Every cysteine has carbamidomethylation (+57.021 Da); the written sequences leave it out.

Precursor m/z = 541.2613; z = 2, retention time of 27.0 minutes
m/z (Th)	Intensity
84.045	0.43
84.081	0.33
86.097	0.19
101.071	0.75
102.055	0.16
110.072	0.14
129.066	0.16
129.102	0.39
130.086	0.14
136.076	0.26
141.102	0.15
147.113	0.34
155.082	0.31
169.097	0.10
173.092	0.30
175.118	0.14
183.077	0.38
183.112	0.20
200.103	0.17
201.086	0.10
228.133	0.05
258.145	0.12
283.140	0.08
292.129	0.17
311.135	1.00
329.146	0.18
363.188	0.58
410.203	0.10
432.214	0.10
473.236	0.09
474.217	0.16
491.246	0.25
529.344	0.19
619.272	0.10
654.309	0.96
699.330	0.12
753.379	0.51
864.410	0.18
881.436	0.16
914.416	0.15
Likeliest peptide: EAQVYQSEK (prob. 0.99)
Mods: none | Molecular formula: C46H72N12O18 | Calculated mass: 1080.5088 Da | Backbone bonds with an ion: 6 of 8 | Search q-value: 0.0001 | Neutral mass: 1080.508 Da | Residues the ladder does not order: E1-A2, S7-E8
What each peak is:
147.113 y1+ +K
363.188 y3+ +SE
491.246 y4+ +Q
654.309 y5+ +Y
753.379 y6+ +V
881.436 y7+ +Q
201.086 b2+ +EA
329.146 b3+ +Q
129.102 y1-H2O+
130.086 y1-NH3+
258.145 y2-H2O+
473.236 y4-H2O+
474.217 y4-NH3+
864.410 y7-NH3+
432.214 y7-H2O++
183.077 b2-H2O+
311.135 b3-H2O+
410.203 b4-H2O+
102.055 a1+
173.092 a2+
200.103 internal AQ
228.133 internal QV
292.129 internal YQ
84.045 imm E-H2O
84.081 imm K-NH3
101.071 imm Q
136.076 imm Y

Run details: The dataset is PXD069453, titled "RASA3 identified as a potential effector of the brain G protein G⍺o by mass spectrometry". Sample from Mus musculus. The sample: material: whole brain lysate immunoprecipitate; treatment: control IgG IP; extract: gel plug in-gel tryptic digest. Digestion of the proteins employed trypsin. The measurements were made on Q Exactive Plus.